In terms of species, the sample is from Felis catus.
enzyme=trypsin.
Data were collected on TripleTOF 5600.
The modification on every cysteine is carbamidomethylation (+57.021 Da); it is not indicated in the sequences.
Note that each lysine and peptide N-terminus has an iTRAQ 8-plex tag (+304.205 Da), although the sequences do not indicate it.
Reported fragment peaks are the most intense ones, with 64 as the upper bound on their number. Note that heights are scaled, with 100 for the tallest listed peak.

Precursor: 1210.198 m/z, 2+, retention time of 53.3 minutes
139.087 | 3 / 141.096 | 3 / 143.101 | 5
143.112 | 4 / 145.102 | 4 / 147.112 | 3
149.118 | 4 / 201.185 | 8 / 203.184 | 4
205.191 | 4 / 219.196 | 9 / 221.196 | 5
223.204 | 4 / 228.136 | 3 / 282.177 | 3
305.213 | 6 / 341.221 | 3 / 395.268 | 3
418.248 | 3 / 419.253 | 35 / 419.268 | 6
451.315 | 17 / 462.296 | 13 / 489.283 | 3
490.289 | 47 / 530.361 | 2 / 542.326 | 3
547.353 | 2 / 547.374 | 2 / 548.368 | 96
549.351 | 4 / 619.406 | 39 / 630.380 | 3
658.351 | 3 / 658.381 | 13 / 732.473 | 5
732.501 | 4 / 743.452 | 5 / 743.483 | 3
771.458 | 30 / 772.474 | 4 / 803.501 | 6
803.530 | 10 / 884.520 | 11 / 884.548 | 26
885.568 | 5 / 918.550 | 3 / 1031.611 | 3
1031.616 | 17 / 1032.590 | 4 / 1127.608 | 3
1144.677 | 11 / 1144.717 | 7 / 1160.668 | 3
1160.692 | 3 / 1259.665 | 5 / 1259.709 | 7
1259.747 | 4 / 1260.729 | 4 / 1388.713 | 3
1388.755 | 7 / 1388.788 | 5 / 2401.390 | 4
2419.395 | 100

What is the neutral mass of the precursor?
It is 2418.381 Da, since (m/z − 1.00728) × 2 gives that value.

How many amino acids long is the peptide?
It has 17 residues.

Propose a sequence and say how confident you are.
NAPAIIFIDELDAIAPK
Probability: 99%

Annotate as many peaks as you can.
2419.395: precursor
548.368: y2
490.289: b2
619.406: y3
419.253: b1
771.458: b5
884.548: b6
451.315: y1
1031.616: b7
462.296: a2
658.381: b4
803.530: y5
1144.717: b8
305.213: intact tag
1388.788: b10
1259.747: b9
732.501: y4
1160.692: y8
918.550: y6
530.361: y2-H2O

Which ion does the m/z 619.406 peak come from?
m/z 619.406 corresponds to y3, i.e. the last 3 residues (APK), charge 1+.